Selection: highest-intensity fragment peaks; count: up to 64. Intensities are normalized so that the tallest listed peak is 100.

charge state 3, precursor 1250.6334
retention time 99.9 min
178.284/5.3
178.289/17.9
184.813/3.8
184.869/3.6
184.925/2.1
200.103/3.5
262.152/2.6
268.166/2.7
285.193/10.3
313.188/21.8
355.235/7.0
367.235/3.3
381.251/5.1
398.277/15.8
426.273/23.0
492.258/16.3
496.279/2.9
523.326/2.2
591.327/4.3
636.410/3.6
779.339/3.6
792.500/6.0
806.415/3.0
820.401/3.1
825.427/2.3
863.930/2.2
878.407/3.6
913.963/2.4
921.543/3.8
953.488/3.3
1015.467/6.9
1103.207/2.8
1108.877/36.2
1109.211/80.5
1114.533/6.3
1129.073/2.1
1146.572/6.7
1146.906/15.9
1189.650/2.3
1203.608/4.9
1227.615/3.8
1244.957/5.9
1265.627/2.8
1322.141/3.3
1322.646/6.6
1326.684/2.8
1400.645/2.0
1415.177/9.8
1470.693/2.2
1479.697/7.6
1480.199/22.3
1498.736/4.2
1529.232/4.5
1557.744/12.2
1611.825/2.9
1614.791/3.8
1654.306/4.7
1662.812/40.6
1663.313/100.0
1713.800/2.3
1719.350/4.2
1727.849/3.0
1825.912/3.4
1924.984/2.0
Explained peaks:
- y2, 262.152
- y6, 779.339
- y7, 878.407
- y8, 1015.467
- y9, 1114.533
- y10, 1227.615
- y11, 1326.684
- y13, 1498.736
- y14, 1611.825
- y14^2, 806.415
- y15^2, 863.930
- y23^2, 1322.141
- y25^2, 1415.177
- y26^2, 1479.697
- y27^2, 1529.232
- y28^2, 1557.744
- y30^2, 1662.812
- y31^2, 1719.350
- b3, 200.103
- b4, 313.188
- b5, 426.273
- b6, 523.326
- b7, 636.410
- b9, 792.500
- b10, 921.543
- b18, 1825.912
- b19, 1924.984
- y26-H2O^2, 1470.693
- y30-NH3^2, 1654.306
- a4, 285.193
- a5, 398.277
- precursor-NH3^3, 1244.957
- internal-PLG, 268.166
- internal-AGLL, 355.235
- internal-PLGV, 367.235
- internal-GLLP, 381.251
- internal-PLGVE, 496.279
- y23^2 M+1, 1322.646
- y26^2 M+1, 1480.199
- y30^2 M+1, 1663.313
Possible sequences:
* AAGLLPLGVEGENSADW[Dioxidation]IVVDLGDVIVHVMQEESR 80%

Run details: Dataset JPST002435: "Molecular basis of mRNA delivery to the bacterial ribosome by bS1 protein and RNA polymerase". The biological material was derived from Escherichia coli. Recorded for this sample: fraction: peptide SEC fraction 5. Digestion protease: trypsin. Instrument: Orbitrap Fusion Lumos (fragmentation by HCD).